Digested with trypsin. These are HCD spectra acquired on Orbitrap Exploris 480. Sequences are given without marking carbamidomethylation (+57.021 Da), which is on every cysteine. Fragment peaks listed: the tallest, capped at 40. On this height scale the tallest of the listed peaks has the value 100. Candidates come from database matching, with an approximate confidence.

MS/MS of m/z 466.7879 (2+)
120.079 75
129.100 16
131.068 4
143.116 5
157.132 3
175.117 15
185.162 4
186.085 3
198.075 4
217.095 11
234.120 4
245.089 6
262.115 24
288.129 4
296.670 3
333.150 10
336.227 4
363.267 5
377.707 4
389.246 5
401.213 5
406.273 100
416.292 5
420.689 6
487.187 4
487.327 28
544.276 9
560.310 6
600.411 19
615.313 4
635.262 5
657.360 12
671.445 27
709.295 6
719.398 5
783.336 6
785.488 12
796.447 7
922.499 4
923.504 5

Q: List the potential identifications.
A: FNALAIKR [confident]

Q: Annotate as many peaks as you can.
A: 120.079 (imm F), 175.117 (y1+), 186.085 (internal-NA), 234.120 (a2+), 245.089 (b2-NH3+), 262.115 (b2+), 333.150 (b3+), 336.227 (y6++), 416.292 (y3+), 487.327 (y4+), 600.411 (y5+), 671.445 (y6+), 785.488 (y7+)